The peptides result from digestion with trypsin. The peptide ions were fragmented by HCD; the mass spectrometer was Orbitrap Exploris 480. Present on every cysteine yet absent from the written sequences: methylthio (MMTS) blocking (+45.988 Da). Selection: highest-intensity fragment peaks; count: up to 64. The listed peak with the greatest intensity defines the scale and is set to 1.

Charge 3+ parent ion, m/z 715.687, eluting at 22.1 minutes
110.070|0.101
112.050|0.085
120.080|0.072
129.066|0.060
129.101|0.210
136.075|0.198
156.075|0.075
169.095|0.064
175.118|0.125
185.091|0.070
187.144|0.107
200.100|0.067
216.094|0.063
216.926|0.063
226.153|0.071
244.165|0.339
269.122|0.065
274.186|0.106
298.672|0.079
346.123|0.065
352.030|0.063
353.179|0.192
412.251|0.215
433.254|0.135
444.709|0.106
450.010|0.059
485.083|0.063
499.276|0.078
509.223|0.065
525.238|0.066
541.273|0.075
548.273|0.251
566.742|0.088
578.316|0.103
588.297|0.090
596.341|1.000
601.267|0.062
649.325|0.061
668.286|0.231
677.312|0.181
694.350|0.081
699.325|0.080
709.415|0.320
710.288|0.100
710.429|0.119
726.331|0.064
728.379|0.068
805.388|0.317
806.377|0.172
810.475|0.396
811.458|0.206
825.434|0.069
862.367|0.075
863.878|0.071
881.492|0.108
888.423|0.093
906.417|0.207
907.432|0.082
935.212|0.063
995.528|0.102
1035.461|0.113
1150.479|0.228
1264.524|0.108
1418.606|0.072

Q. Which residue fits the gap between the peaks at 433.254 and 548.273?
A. A difference of 115.019 is observed; it matches aspartate (D), residue mass 115.027.

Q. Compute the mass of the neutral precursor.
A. Subtract 1.00728 from the m/z and multiply the result by 3: 2144.039 Da.

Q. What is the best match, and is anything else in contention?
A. RYIDEQTEDNATLPSPAPK
Match confidence: very high, 99%

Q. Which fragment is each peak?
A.
596.341  y_6
810.475  y_8
244.165  y_2
709.415  y_7
805.388  b_6
548.273  b_4
668.286  b_11++
1150.479  b_9
412.251  y_4
129.101  y_1-H2O
906.417  b_7
136.075  imm. Y
353.179  internal PSPA
677.312  b_5
433.254  b_3
1035.461  b_8
881.492  y_9
1264.524  b_10
444.709  b_7-H2O++
578.316  y_6-H2O
995.528  y_10
710.288  b_12-NH3++
888.423  b_7-H2O
566.742  b_9-H2O++
907.432  b_16-NH3++
298.672  y_6++
499.276  y_5
1418.606  b_12-H2O
226.153  y_2-H2O
185.091  internal PS
509.223  b_8-H2O++
346.123  internal TED
726.331  y_14-NH3++
169.095  internal PA
649.325  a_5

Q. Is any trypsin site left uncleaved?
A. 1 missed: after R1.

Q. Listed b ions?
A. b3, b4, b5, b6, b7, b8, b9, b10 and b11.

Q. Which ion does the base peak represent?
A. The signal at m/z 596.341 corresponds to y_6, namely the last 6 residues (PSPAPK), charge 1+.

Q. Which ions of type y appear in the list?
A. y2, y4, y5, y6, y7, y8, y9 and y10.